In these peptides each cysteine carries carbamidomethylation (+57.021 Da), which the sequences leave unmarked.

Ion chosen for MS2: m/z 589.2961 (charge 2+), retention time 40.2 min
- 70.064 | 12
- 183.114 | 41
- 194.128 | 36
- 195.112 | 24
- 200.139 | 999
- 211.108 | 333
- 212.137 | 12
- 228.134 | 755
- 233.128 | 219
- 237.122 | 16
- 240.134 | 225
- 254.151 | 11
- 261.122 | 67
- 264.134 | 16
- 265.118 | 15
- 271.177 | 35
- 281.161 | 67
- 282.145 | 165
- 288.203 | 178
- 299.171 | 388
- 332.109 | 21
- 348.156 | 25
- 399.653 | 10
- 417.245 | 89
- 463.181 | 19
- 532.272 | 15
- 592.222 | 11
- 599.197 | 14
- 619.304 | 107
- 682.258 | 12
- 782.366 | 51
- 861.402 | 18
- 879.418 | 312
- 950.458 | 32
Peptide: NLAPYSDELR
Probability: 0.99
Next best: none in contention
Chemical formula: C51H80N14O18
Calculated mass: 1176.5775 Da
Error: +0.1 ppm
Bonds covered: 7 of 9
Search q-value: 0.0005
Observed mass: 1176.578 Da
Order not fixed by the main ion series: N1-L2, L9-R10
Peaks accounted for:
70.064 → imm P
200.139 → a2
211.108 → b2-NH3
228.134 → b2
233.128 → internal PY-CO
261.122 → internal PY
271.177 → a3
281.161 → b3-H2O
282.145 → b3-NH3
288.203 → y2
299.171 → b3
332.109 → internal SDE
348.156 → internal PYS
417.245 → y3
463.181 → internal PYSD
532.272 → y4
592.222 → internal PYSDE
619.304 → y5
782.366 → y6
861.402 → y7-H2O
879.418 → y7
950.458 → y8

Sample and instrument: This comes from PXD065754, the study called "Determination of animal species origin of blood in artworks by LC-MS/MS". Sample conditions: extract: tryptic peptide digest. Protein digestion was performed with trypsin. Acquisition was done on timsTOF HT.